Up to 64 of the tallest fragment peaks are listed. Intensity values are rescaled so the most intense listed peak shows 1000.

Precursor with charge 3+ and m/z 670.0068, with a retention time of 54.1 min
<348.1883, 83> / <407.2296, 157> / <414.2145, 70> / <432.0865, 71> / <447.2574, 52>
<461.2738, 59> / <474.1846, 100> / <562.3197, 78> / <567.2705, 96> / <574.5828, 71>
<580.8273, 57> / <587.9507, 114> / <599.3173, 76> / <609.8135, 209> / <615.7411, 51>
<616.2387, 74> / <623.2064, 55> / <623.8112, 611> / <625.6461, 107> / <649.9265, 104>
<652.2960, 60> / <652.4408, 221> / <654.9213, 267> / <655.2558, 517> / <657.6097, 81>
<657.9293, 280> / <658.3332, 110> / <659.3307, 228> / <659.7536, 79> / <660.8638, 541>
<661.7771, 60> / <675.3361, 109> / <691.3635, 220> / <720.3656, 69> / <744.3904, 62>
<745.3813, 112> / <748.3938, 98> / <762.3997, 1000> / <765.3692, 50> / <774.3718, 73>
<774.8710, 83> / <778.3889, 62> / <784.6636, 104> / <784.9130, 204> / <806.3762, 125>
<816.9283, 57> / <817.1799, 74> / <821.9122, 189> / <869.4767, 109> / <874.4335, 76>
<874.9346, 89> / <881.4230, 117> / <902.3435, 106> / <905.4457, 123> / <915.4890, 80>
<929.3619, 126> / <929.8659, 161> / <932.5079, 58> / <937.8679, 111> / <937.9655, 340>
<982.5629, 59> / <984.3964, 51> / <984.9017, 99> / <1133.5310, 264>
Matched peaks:
y3 +SNK	348.1883
y4 +I	461.2738
y5 +T	562.3197
y6 +E	691.3635
y7 +A	762.3997
b6	675.3361
b7 +M	806.3762
b8 +V	905.4457
b10 +NN	1133.5310
y7-H2O	744.3904
y12-H2O++	658.3332
Best match: FGEIDIMVNNIAETISNK
Probability correct: 99%
Chemical formula: C87H142N22O30S
Monoisotopic mass: 2006.9983 Da
Share of listed intensity explained: 24%
Bond coverage: 9 of 17
Species: Staphylococcus aureus
Neutral mass: 2006.999 Da
Stretches of unproven order: F1-I6, S16-K18

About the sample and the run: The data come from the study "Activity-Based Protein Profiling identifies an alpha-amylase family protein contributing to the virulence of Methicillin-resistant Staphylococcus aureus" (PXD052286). Sampled organism(s): Staphylococcus aureus. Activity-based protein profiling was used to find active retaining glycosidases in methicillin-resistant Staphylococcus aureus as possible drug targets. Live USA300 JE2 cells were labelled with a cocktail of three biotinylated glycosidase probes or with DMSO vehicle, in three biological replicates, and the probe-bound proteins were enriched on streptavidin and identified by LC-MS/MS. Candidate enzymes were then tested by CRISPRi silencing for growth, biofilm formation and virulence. Recorded for this sample: strain: USA300 JE2; material: cells; medium: tryptic soy agar with 100 mM MgCl2; time: 24 h growth; extract: streptavidin enrichment of probe-labelled proteins. Protein cleavage by trypsin. These are CID spectra acquired on LTQ Orbitrap.